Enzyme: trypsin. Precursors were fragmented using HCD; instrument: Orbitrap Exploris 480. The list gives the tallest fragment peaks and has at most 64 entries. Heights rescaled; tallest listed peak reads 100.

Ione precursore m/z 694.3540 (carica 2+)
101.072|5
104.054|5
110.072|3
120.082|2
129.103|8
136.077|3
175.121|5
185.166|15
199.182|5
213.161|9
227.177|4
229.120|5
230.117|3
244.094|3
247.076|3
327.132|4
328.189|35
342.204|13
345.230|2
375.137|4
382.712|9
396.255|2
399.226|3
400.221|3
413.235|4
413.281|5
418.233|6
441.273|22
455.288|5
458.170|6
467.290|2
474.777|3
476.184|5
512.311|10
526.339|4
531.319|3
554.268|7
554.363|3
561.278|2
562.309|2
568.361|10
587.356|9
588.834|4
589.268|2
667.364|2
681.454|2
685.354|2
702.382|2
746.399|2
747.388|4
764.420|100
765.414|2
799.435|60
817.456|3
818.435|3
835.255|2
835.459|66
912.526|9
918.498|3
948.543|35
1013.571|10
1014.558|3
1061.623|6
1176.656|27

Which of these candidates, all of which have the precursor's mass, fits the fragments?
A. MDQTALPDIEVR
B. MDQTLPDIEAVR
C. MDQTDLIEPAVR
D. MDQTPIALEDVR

Option B: MDQTLPDIEAVR. b and y ions matched in the spectrum: 6 for A, 12 for B, 7 for C and 7 for D.

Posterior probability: 99%
Peak assignments:
101.072,immonium Q
104.054,immonium M
175.121,y1
247.076,b2
345.230,y3
375.137,b3
400.221,y7++
458.170,b4-H2O
476.184,b4
561.278,a5
562.309,y10-H2O++
587.356,y5
589.268,b5
685.354,precursor-H2O++
702.382,y6
799.435,y7
912.526,y8
1013.571,y9
Likely also present: VIDLLAPIGHGQR, 2+, precursor 694.91. Ions: b2 213.161, b3 328.189, b4 441.273, y6 667.364, y7 764.420, y8 835.459, y9 948.543, y10 1061.623, y11 1176.656